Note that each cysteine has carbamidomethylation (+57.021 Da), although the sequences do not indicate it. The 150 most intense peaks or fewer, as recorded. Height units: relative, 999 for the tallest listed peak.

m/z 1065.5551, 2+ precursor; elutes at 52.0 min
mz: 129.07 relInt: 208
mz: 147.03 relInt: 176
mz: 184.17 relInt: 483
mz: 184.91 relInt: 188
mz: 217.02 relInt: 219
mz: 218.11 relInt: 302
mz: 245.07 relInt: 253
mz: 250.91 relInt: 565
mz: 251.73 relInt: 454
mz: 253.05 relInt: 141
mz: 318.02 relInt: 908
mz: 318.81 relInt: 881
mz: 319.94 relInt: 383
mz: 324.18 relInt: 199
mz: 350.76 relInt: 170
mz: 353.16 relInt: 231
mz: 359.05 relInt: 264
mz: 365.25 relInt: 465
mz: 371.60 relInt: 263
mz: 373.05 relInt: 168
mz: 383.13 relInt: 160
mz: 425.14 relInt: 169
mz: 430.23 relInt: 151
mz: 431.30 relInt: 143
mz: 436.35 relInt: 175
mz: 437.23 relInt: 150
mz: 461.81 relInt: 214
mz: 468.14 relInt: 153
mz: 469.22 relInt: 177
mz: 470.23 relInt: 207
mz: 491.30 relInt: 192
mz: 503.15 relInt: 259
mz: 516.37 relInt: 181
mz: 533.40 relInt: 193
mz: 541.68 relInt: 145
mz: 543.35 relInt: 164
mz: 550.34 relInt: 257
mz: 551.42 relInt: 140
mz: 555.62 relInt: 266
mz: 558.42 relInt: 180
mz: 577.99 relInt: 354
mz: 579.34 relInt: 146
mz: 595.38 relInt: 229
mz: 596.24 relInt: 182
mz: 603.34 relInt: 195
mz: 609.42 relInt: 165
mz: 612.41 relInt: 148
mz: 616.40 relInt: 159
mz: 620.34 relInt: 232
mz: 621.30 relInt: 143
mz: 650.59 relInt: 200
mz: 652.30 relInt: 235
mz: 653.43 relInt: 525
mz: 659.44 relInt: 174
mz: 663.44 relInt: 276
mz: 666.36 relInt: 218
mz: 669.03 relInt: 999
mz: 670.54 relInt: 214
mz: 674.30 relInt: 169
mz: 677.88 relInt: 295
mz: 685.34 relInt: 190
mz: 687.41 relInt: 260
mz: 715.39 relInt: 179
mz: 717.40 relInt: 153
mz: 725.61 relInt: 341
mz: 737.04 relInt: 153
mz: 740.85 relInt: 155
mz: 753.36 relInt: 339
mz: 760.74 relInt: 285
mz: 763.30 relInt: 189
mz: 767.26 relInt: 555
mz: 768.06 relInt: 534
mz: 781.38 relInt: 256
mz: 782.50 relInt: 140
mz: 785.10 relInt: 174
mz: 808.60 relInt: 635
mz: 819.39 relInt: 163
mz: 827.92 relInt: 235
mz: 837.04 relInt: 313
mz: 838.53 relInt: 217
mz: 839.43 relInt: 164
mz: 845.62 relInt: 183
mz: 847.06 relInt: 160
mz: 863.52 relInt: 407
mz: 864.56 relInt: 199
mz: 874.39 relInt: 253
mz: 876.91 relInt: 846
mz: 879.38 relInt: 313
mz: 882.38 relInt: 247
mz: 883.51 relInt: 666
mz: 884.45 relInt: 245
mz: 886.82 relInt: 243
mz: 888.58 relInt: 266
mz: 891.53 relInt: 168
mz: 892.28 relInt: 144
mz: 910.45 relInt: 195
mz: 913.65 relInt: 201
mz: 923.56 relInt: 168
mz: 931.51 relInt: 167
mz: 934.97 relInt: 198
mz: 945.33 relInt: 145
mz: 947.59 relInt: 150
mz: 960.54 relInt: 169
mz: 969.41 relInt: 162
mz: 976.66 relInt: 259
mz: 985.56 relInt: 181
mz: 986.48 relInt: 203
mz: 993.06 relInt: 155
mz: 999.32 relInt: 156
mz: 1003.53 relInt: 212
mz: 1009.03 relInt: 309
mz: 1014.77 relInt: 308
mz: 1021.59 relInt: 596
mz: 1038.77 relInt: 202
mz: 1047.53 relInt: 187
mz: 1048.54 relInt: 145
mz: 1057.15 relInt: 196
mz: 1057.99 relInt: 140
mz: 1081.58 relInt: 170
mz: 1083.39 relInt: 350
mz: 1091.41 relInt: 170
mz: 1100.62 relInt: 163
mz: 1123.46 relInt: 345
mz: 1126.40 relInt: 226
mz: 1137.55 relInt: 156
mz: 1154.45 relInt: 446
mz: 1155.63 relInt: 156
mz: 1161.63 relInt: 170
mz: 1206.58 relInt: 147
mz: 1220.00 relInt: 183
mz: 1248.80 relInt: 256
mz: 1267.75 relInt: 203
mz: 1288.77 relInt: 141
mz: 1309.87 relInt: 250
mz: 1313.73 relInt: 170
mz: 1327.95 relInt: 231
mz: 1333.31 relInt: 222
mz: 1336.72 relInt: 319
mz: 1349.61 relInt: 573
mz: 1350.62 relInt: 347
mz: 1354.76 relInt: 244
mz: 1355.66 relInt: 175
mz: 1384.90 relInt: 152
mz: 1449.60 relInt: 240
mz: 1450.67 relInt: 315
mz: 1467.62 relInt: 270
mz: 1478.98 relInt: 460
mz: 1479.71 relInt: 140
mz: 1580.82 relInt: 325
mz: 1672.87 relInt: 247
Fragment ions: 147.03 y1; 218.11 y2; 365.25 y3; 436.35 y4; 550.34 y5; 663.44 y6; 863.52 y8; 976.66 y9; 1047.53 y10; 1161.63 y11; 1248.80 y12; 1349.61 y13; 1478.98 y14; 808.60 y15 2+; 1672.87 y16; 837.04 y16 2+; 1009.03 y19 2+; 245.07 b2; 359.05 b3; 652.30 b6; 781.38 b7; 882.38 b8; 969.41 b9; 1083.39 b10; 1154.45 b11; 577.99 b11 2+; 1267.75 b12; 1354.76 b13; 1467.62 b14; 1580.82 b15; 883.51 b17 2+; 129.07 y1-H2O; 763.30 b7-H2O; 1137.55 b11-NH3; 1449.60 b14-H2O; 217.02 a2; 430.23 a4; 753.36 a7; 782.50 b7 M+1; 864.56 y8 M+1; 1048.54 y10 M+1; 1155.63 b11 M+1; 1350.62 y13 M+1; 1355.66 b13 M+1
Matches:
1. IMNVGHETSNALSLINAFAK, very high, 99%
Modifications: none; Molecular formula: C93H152N26O29S; Theoretical neutral mass: 2129.0939 Da; Error: +0.8 ppm; Bonds covered: 19 of 19; Residues the ladder does not order: none

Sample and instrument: Sample from Arabidopsis thaliana. Digestion was done with trypsin. Instrument used: Orbitrap Fusion. Fragment masses are of low resolution, good to about 0.5 m/z.